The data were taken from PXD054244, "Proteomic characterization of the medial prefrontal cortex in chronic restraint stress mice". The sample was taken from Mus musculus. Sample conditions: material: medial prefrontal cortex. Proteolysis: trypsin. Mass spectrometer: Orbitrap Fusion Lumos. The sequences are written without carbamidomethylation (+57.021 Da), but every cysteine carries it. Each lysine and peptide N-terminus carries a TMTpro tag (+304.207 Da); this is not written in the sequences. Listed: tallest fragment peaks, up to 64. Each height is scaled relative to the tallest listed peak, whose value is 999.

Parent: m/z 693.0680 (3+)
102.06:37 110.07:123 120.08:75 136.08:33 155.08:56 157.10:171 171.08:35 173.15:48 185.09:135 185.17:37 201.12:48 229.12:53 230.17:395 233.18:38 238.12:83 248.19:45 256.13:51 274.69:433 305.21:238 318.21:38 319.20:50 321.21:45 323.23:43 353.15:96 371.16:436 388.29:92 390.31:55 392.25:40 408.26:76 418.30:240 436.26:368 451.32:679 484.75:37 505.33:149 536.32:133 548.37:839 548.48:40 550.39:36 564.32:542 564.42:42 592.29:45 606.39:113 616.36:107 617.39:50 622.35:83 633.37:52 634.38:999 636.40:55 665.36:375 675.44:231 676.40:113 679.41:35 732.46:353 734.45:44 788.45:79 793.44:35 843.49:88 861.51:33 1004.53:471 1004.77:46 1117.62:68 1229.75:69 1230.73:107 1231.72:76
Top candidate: LSEPGTDLVEPSPK
Assignment confidence: highly likely
Monoisotopic mass: 2076.1600 Da
Precursor error: +10.7 ppm
Explained intensity: 65%
Cleavages seen: 11 of 13
Species: Mus musculus
Observed mass: 2076.182 Da
Order taken from the database: P4-G5, T6-D7
Fragment matches:
- 634.38: b3
- 548.37: y2
- 451.32: y1
- 1004.53: b7
- 371.16: int. SEPG
- 274.69: y2^2
- 665.36: y10-NH3^2
- 732.46: y4
- 418.30: b1
- 305.21: intact tag
- 157.10: int. PS-CO
- 505.33: b2
- 185.09: int. PS
- 606.39: a3
- 616.36: b3-H2O
- 843.49: y5-H2O
- 238.12: int. PGT-H2O
- 788.45: b5
- 1117.62: b8
- 155.08: int. PG
- 390.31: a1
- 229.12: int. DL
- 256.13: int. PGT
- 617.39: y3-H2O
- 201.12: int. DL-CO
- 318.21: y3^2
- 102.06: Imm-E
- 861.51: y5